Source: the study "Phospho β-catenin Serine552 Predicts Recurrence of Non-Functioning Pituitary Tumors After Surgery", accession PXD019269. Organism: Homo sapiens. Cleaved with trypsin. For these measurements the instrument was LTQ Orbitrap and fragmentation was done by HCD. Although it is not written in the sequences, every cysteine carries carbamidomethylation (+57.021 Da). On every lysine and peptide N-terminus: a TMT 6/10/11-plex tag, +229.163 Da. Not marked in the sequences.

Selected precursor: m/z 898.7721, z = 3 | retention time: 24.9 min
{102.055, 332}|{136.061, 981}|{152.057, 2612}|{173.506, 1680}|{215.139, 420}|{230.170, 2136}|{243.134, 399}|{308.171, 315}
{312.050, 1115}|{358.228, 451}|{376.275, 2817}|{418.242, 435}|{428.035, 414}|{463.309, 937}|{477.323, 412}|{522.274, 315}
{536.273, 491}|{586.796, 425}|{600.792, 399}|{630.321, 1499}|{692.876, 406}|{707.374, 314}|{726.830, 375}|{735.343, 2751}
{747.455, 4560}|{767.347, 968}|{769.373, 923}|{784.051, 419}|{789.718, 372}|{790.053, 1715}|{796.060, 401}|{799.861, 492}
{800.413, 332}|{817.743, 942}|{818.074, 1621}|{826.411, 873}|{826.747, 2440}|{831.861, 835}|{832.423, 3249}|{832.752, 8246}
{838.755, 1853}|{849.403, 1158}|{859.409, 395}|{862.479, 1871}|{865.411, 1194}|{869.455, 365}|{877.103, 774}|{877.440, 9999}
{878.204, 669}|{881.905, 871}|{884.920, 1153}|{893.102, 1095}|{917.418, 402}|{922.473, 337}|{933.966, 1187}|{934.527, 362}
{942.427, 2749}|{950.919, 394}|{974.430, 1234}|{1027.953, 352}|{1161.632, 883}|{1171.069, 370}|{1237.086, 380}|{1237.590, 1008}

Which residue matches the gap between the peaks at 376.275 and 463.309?
The gap is 87.034, which matches serine (S), residue mass 87.032.

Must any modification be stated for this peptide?
Reportable modification: yes; oxidation on M9 and deamidation on N15.

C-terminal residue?
Lysine (K)

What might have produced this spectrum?
QAQQDRDEM[Oxidation]ADEVAN[Deamidated]GNLSK
Probability: 0.99
Next best: none in contention

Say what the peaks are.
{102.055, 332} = Imm-E|{136.061, 981} = none|{152.057, 2612} = none|{173.506, 1680} = none|{215.139, 420} = none|{230.170, 2136} = intact tag|{243.134, 399} = none|{308.171, 315} = none
{312.050, 1115} = none|{358.228, 451} = b1|{376.275, 2817} = y1|{418.242, 435} = none|{428.035, 414} = none|{463.309, 937} = y2|{477.323, 412} = none|{522.274, 315} = none
{536.273, 491} = b7++|{586.796, 425} = none|{600.792, 399} = b8++|{630.321, 1499} = y10-NH3++|{692.876, 406} = none|{707.374, 314} = none|{726.830, 375} = none|{735.343, 2751} = none
{747.455, 4560} = y5|{767.347, 968} = b11++|{769.373, 923} = none|{784.051, 419} = none|{789.718, 372} = none|{790.053, 1715} = none|{796.060, 401} = none|{799.861, 492} = none
{800.413, 332} = b5|{817.743, 942} = none|{818.074, 1621} = none|{826.411, 873} = none|{826.747, 2440} = none|{831.861, 835} = b12++|{832.423, 3249} = none|{832.752, 8246} = none
{838.755, 1853} = none|{849.403, 1158} = none|{859.409, 395} = none|{862.479, 1871} = y6|{865.411, 1194} = none|{869.455, 365} = none|{877.103, 774} = none|{877.440, 9999} = p-CH4SO+++
{878.204, 669} = none|{881.905, 871} = none|{884.920, 1153} = none|{893.102, 1095} = p-NH3+++|{917.418, 402} = none|{922.473, 337} = none|{933.966, 1187} = none|{934.527, 362} = none
{942.427, 2749} = none|{950.919, 394} = none|{974.430, 1234} = b15++|{1027.953, 352} = none|{1161.632, 883} = y9|{1171.069, 370} = none|{1237.086, 380} = none|{1237.590, 1008} = none

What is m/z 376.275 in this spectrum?
You are looking at y1 at m/z 376.275, which corresponds to the last residue (K), charge 1+.

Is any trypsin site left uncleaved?
1, namely after R6.

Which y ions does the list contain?
y1, y2, y5, y6 and y9.